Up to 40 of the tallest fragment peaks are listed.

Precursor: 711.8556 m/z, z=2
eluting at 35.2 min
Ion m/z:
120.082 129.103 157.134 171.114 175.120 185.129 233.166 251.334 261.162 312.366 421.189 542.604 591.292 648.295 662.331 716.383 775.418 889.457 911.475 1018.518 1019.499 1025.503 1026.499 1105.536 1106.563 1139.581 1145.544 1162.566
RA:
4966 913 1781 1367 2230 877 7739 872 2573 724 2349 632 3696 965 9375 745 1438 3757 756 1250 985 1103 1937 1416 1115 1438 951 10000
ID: LFGSENIAGIMDR
Assignment confidence: 0.60
Close rivals: LFGSENIAGLMDR [0.30]
Leucine and isoleucine cannot be told apart here.
Fragment assignments for the leading candidate:
| m/z | ion |
|---|---|
| 120.082 | imm F |
| 157.134 | int. IA-CO |
| 171.114 | int. GI |
| 175.120 | y1 |
| 185.129 | int. IA |
| 233.166 | a2 |
| 261.162 | b2 |
| 421.189 | y3 |
| 591.292 | y5 |
| 648.295 | b6 |
| 662.331 | y6 |
| 775.418 | y7 |
| 889.457 | b9 |
| 1018.518 | y9 |
| 1105.536 | y10 |
| 1145.544 | y11-NH3 |
| 1162.566 | y11 |

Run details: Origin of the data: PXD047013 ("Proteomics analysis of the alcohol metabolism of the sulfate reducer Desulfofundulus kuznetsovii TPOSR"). Species: Desulfofundulus sp. TPOSR. Recorded for this sample: strain: TPOSR (DSM 110707); genome: GCF_011393055.1; material: cells; treatment: methanol (20 mM) as electron donor; time: mid-exponential phase. Digestion of the proteins employed trypsin. For these measurements the instrument was Orbitrap Exploris 480 and fragmentation was done by HCD.